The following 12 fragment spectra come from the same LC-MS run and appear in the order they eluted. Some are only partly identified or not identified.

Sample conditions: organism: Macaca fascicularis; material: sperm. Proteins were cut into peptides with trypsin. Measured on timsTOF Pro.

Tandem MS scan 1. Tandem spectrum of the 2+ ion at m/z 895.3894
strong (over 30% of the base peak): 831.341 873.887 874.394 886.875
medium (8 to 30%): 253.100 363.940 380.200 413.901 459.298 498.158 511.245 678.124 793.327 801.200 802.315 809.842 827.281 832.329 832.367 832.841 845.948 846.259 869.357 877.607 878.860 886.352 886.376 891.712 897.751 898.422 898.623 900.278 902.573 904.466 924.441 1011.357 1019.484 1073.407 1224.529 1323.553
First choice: KHNMC[+57.0215]GDTEEEK[+43.0058]IR, 35%
What each peak is: 886.875 -> precursor-NH3^2 | 831.341 -> y13^2 | 459.298 -> y3 | 511.245 -> b4 | 1073.407 -> b9 | 886.376 -> precursor-H2O^2 | 380.200 -> b3

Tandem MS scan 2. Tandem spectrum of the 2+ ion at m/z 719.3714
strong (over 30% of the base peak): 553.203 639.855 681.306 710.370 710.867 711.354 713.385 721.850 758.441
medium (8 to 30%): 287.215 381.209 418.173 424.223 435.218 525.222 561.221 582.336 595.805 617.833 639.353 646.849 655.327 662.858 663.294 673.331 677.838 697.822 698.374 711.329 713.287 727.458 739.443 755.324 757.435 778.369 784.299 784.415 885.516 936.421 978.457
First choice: unidentified

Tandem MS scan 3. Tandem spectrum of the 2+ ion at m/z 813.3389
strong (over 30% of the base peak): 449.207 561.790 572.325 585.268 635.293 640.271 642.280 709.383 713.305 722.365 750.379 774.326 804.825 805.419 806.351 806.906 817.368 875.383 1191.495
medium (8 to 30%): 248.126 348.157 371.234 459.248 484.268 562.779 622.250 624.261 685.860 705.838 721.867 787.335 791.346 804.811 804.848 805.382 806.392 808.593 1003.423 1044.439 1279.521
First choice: AEFSTSETMGHSADR, 60%
What each peak is: 713.305 -> y13^2 | 585.268 -> y5 | 1191.495 -> y11 | 804.825 -> precursor-NH3^2 | 348.157 -> b3 | 1003.423 -> y9 | 624.261 -> b12-H2O^2

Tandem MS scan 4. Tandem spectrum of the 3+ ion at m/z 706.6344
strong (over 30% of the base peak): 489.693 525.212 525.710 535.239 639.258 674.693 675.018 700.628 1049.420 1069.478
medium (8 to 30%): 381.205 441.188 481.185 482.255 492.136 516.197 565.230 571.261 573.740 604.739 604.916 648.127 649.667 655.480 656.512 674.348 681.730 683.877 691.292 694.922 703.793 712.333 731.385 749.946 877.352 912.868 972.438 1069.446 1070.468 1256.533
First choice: QNLEGDHSD[-18.0106]APMETETSFK, 20%; else QNLEGDHS[-18.0106]DAPMETETSFK, 10%
The peaks do not settle the modification site.
What each peak is (top candidate): 525.710 -> b10^2 M+1 | 525.212 -> b10^2 | 489.693 -> b9^2 | 639.258 -> b12^2 | 1069.478 -> y9 | 535.239 -> y9^2 | 1049.420 -> b10 | 700.628 -> precursor-H2O^3 | 481.185 -> b9-NH3^2 | 381.205 -> y3 | 703.793 -> b13^2 | 482.255 -> y4 | 573.740 -> b11^2 | 972.438 -> y8 | 565.230 -> b11-NH3^2 | 712.333 -> y6 | 912.868 -> b17^2 | 441.188 -> b8^2

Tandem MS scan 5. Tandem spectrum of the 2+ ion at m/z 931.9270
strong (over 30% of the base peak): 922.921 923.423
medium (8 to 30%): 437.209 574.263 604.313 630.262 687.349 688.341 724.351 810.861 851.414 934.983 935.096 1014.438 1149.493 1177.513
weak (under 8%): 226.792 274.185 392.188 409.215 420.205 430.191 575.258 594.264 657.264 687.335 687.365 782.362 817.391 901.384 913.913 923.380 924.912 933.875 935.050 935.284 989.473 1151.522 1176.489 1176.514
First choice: ELGHHIYSSDSSFEVR, 80%
What each peak is: 923.423 -> precursor-NH3^2 | 922.921 -> precursor-H2O^2 | 724.351 -> y6 | 437.209 -> b4 | 574.263 -> b5 | 810.861 -> y14^2 | 782.362 -> y13^2 | 687.365 -> b6 | 1176.514 -> y10 | 274.185 -> y2 | 409.215 -> a4

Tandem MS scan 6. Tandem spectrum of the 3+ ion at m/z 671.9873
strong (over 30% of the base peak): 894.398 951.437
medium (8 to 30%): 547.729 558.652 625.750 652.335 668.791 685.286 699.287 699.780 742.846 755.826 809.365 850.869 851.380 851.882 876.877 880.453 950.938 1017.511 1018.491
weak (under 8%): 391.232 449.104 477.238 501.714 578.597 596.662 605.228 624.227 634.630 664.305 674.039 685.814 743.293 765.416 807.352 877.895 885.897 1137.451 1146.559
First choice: LLSSEGGSHEHDINFLMK, 90%
What each peak is: 894.398 -> y16^2 | 951.437 -> y17^2 M+1 | 950.938 -> y17^2 | 742.846 -> y13^2 | 880.453 -> y7 | 1017.511 -> y8 | 1146.559 -> y9 | 391.232 -> y3

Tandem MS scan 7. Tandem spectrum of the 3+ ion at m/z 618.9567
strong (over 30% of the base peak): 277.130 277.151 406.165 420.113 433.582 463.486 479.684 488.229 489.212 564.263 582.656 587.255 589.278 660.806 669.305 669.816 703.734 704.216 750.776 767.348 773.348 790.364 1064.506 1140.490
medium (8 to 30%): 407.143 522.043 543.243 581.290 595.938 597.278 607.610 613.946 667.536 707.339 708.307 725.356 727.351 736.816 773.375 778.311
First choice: unidentified

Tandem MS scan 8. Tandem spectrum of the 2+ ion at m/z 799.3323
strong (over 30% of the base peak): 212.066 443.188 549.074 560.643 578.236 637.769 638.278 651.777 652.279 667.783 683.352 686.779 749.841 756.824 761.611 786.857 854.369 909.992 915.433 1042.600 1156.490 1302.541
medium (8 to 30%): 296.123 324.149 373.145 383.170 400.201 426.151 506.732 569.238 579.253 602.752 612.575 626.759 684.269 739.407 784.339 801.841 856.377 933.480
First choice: EVVC[+57.0215]HASAWDFYN, 40%
What each peak is: 854.369 -> b8 | 1302.541 -> b11 | 578.236 -> b10^2 | 651.777 -> b11^2 | 443.188 -> y3 | 373.145 -> internal-AWD | 296.123 -> y2 | 383.170 -> b7-H2O^2 | 569.238 -> b10-H2O^2

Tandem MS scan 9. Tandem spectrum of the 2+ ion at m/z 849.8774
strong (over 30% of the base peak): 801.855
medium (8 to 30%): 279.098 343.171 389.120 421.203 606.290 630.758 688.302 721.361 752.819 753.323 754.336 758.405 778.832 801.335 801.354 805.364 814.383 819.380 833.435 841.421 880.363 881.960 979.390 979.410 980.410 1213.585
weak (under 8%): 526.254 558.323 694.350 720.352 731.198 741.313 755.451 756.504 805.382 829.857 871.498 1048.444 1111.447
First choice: PPPEALDC[+57.0215]PAC[+57.0215]C[+57.0215]LAK, 90%
What each peak is: 801.354 -> y14^2 | 819.380 -> y7 | 421.203 -> b4 | 979.410 -> y8 | 720.352 -> b7

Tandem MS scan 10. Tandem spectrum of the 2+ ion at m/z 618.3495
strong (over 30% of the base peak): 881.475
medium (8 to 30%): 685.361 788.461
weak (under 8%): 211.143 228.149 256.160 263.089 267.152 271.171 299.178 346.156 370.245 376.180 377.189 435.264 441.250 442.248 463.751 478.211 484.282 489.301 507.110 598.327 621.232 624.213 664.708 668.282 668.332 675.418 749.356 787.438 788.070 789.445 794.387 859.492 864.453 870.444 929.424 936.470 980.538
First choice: VGVVPVSYFIR, 90%
What each peak is: 881.475 -> y7 | 685.361 -> y5 | 598.327 -> y4 | 980.538 -> y8 | 441.250 -> y7^2 | 271.171 -> y2-NH3 | 256.160 -> b3 | 668.332 -> y5-NH3 | 435.264 -> y3 | 864.453 -> y7-NH3

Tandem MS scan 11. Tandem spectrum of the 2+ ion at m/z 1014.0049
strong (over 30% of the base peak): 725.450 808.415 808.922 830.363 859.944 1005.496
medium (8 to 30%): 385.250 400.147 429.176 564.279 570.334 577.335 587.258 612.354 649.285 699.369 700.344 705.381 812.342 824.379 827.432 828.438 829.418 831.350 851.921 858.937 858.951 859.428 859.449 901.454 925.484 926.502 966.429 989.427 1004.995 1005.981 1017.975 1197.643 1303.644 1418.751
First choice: FYTPTGYGTLVQEGGAPIR, 90%
What each peak is: 808.922 -> y16^2 M+1 | 808.415 -> y16^2 | 1005.496 -> precursor-NH3^2 | 859.944 -> y17^2 M+2 | 830.363 -> b7 | 1004.995 -> precursor-H2O^2 | 859.449 -> y17^2 M+1 | 699.369 -> y7 | 827.432 -> y8 | 1197.643 -> y12 | 649.285 -> b6-H2O | 858.951 -> y17^2 | 385.250 -> y3 | 812.342 -> b7-H2O | 926.502 -> y9 | 570.334 -> y6

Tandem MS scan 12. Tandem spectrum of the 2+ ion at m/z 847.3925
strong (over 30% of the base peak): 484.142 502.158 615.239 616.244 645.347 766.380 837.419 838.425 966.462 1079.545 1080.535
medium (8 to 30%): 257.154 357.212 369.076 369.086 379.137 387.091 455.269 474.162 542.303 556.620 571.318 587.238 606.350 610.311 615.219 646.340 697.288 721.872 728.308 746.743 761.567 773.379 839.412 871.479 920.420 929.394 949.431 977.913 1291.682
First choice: C[+39.9949]SSSPLLEAC[+57.0215]AFLQK, 70%
What each peak is: 966.462 -> y8 | 645.347 -> y11^2 | 766.380 -> y6 | 837.419 -> y7 | 1079.545 -> y9 | 615.239 -> b6 | 502.158 -> b5 | 484.142 -> b5-H2O | 387.091 -> b4-H2O | 728.308 -> b7 | 606.350 -> y5 | 474.162 -> a5 | 379.137 -> internal-C[+57.0215]AF | 949.431 -> y8-NH3